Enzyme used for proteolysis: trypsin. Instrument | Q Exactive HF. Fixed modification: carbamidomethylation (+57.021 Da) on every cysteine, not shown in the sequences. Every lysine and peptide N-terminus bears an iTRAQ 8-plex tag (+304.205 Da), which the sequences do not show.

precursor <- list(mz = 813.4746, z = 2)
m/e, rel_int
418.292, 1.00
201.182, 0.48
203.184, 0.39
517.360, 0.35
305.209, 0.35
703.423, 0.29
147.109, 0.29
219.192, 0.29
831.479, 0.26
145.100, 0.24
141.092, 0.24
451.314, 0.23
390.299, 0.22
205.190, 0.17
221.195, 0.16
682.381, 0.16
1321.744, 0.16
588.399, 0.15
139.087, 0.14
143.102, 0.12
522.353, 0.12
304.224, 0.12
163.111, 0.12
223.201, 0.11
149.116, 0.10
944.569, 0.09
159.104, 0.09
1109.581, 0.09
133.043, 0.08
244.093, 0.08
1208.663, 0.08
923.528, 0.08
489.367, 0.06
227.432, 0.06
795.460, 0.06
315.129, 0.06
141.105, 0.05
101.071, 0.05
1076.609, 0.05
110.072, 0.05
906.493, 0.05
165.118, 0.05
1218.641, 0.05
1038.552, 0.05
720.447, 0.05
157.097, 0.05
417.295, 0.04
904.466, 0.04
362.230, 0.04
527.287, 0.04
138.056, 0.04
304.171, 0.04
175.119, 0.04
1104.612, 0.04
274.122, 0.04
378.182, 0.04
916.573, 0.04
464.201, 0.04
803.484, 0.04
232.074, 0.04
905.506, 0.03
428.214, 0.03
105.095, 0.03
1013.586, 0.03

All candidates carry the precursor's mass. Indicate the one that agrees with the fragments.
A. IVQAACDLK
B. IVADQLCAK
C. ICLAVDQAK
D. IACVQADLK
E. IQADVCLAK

B; IVADQLCAK. Matched b and y ions per candidate: 5 for A, 15 for B, 5 for C, 3 for D and 7 for E.

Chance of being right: 0.99
Ion assignments:
mz,ion
101.07,immonium Q
133.04,immonium C(cam)
232.07,internal CA
244.09,internal DQ
274.12,internal LC
305.21,cleaved tag
315.13,internal ADQ
390.30,a1+
418.29,b1+
428.21,internal ADQL
451.31,y1+
489.37,a2+
517.36,b2+
522.35,y2+
588.40,b3+
682.38,y3+
703.42,b4+
795.46,y4+
803.48,a5+
831.48,b5+
906.49,y5-NH3+
916.57,a6+
923.53,y5+
944.57,b6+
1038.55,y6+
1104.61,b7+
1109.58,y7+
1208.66,y8+